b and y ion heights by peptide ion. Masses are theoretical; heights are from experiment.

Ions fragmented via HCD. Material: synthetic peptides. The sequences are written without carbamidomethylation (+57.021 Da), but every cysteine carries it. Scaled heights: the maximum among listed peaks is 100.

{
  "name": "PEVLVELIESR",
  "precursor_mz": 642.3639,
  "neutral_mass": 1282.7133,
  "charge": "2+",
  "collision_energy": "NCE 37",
  "peaks": [
  {"mz": 175.119, "intensity": 10, "ann": "y(1)"},
  {"mz": 227.103, "intensity": 100, "ann": "b(2)"},
  {"mz": 262.151, "intensity": 15, "ann": "y(2)"},
  {"mz": 326.171, "intensity": 55, "ann": "b(3)"},
  {"mz": 391.194, "intensity": 6, "ann": "y(3)"},
  {"mz": 439.255, "intensity": 13, "ann": "b(4)"},
  {"mz": 504.278, "intensity": 9, "ann": "y(4)"},
  {"mz": 538.324, "intensity": 2, "ann": "b(5)"},
  {"mz": 617.362, "intensity": 22, "ann": "y(5)"},
  {"mz": 667.366, "intensity": 2, "ann": "b(6)"},
  {"mz": 746.404, "intensity": 40, "ann": "y(6)"},
  {"mz": 845.473, "intensity": 53, "ann": "y(7)"},
  {"mz": 958.557, "intensity": 48, "ann": "y(8)"},
  {"mz": 1057.625, "intensity": 36, "ann": "y(9)"},
  {"mz": 1186.668, "intensity": 15, "ann": "y(10)"}
]
}

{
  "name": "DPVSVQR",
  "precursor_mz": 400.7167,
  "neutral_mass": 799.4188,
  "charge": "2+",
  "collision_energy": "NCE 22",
  "peaks": [
  {"mz": 175.119, "intensity": 4, "ann": "y(1)"},
  {"mz": 213.087, "intensity": 24, "ann": "b(2)"},
  {"mz": 245.143, "intensity": 1, "ann": "y(4)++"},
  {"mz": 294.677, "intensity": 7, "ann": "y(5)++"},
  {"mz": 303.178, "intensity": 10, "ann": "y(2)"},
  {"mz": 312.155, "intensity": 22, "ann": "b(3)"},
  {"mz": 343.203, "intensity": 35, "ann": "y(6)++"},
  {"mz": 399.187, "intensity": 6, "ann": "b(4)"},
  {"mz": 402.246, "intensity": 17, "ann": "y(3)"},
  {"mz": 489.278, "intensity": 100, "ann": "y(4)"},
  {"mz": 498.256, "intensity": 1, "ann": "b(5)"},
  {"mz": 588.346, "intensity": 39, "ann": "y(5)"},
  {"mz": 626.314, "intensity": 1, "ann": "b(6)"},
  {"mz": 685.399, "intensity": 1, "ann": "y(6)"}
]
}

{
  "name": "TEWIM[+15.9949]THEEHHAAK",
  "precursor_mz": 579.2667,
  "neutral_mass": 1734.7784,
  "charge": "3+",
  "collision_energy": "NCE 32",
  "peaks": [
  {"mz": 147.113, "intensity": 19, "ann": "y(1)"},
  {"mz": 218.150, "intensity": 6, "ann": "y(2)"},
  {"mz": 231.098, "intensity": 56, "ann": "b(2)"},
  {"mz": 289.187, "intensity": 16, "ann": "y(3)"},
  {"mz": 417.177, "intensity": 4, "ann": "b(3)"},
  {"mz": 426.246, "intensity": 5, "ann": "y(4)"},
  {"mz": 479.728, "intensity": 5, "ann": "y(8)++"},
  {"mz": 530.252, "intensity": 13, "ann": "y(9)++"},
  {"mz": 563.305, "intensity": 5, "ann": "y(5)"},
  {"mz": 603.770, "intensity": 33, "ann": "y(10)++"},
  {"mz": 660.312, "intensity": 42, "ann": "y(11)++"},
  {"mz": 692.347, "intensity": 12, "ann": "y(6)"},
  {"mz": 753.351, "intensity": 100, "ann": "y(12)++"},
  {"mz": 817.873, "intensity": 7, "ann": "y(13)++"},
  {"mz": 821.390, "intensity": 17, "ann": "y(7)"},
  {"mz": 958.449, "intensity": 6, "ann": "y(8)"},
  {"mz": 1059.497, "intensity": 17, "ann": "y(9)"}
]
}

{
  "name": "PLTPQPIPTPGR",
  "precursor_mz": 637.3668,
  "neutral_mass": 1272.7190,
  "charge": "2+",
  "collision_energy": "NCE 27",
  "peaks": [
  {"mz": 175.119, "intensity": 1, "ann": "y(1)"},
  {"mz": 211.144, "intensity": 36, "ann": "b(2)"},
  {"mz": 312.192, "intensity": 51, "ann": "b(3)"},
  {"mz": 329.193, "intensity": 6, "ann": "y(3)"},
  {"mz": 369.219, "intensity": 3, "ann": "y(7)++"},
  {"mz": 409.245, "intensity": 1, "ann": "b(4)"},
  {"mz": 430.241, "intensity": 1, "ann": "y(4)"},
  {"mz": 433.248, "intensity": 3, "ann": "y(8)++"},
  {"mz": 481.775, "intensity": 45, "ann": "y(9)++"},
  {"mz": 527.294, "intensity": 29, "ann": "y(5)"},
  {"mz": 532.298, "intensity": 30, "ann": "y(10)++"},
  {"mz": 537.303, "intensity": 11, "ann": "b(5)"},
  {"mz": 634.356, "intensity": 1, "ann": "b(6)"},
  {"mz": 640.378, "intensity": 2, "ann": "y(6)"},
  {"mz": 737.430, "intensity": 82, "ann": "y(7)"},
  {"mz": 747.440, "intensity": 5, "ann": "b(7)"},
  {"mz": 865.489, "intensity": 6, "ann": "y(8)"},
  {"mz": 945.540, "intensity": 2, "ann": "b(9)"},
  {"mz": 962.542, "intensity": 100, "ann": "y(9)"},
  {"mz": 1063.589, "intensity": 20, "ann": "y(10)"},
  {"mz": 1176.674, "intensity": 2, "ann": "y(11)"}
]
}